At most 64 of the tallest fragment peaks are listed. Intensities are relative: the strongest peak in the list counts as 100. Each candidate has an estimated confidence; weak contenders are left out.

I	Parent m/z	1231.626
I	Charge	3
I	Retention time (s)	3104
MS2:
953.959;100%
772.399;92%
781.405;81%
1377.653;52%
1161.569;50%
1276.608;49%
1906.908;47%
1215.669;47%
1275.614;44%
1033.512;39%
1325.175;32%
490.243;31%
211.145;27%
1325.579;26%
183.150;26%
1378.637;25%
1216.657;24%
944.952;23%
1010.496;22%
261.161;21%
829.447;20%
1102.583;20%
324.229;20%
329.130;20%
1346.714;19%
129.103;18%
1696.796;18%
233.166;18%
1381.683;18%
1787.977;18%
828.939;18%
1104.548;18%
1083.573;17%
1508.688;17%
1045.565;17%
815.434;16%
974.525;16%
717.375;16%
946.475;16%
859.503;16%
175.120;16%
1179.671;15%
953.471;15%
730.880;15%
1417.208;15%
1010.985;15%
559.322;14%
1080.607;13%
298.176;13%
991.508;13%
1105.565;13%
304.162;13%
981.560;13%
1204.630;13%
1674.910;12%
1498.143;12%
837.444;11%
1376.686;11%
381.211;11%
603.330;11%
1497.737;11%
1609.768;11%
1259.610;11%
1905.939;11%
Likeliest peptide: LFLDEKLDAGIMNTIIPLSTMTNGASTQNLWER, very likely, 90%
Calculated monoisotopic mass: 3691.8590 Da
Intensity explained: 56%
Backbone bonds with an ion: 20 of 32
Source protein: Hydrogenase, CooU subunit, putative (DVU_2290, Q729Q9)
Protein's organism: Nitratidesulfovibrio vulgaris
Neutral mass: 3691.856 Da
Stretches of unproven order: L1-F2, L3-L7, P17-T22, T27-Q28
Peaks accounted for:
* 175.120 = y1+
* 304.162 = y2+
* 490.243 = y3+
* 603.330 = y4+
* 717.375 = y5+
* 946.475 = y7+
* 1033.512 = y8+
* 1104.548 = y9+
* 1161.569 = y10+
* 1275.614 = y11+
* 1905.939 = y17+
* 953.471 = y17++
* 261.161 = b2+
* 859.503 = b7+
* 974.525 = b8+
* 1045.565 = b9+
* 1102.583 = b10+
* 1215.669 = b11+
* 1346.714 = b12+
* 730.880 = b13++
* 781.405 = b14++
* 1787.977 = b16+
* 944.952 = y17-NH3++
* 772.399 = b14-H2O++
* 828.939 = b15-H2O++
* 233.166 = a2+
* 183.150 = int(IP-CO)
* 211.145 = int(IP)
* 298.176 = int(PLS)
* 324.229 = int(IIP)
* 829.447 = b15-H2O++ isotope
* 1276.608 = y11+ isotope

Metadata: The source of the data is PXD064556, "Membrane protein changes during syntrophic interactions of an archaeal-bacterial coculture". Organisms in this study: Nitratidesulfovibrio vulgaris str. Hildenborough and Methanococcus maripaludis S2. The sample was digested using trypsin. The instrument in this experiment was Orbitrap Exploris 480; ions were fragmented by HCD.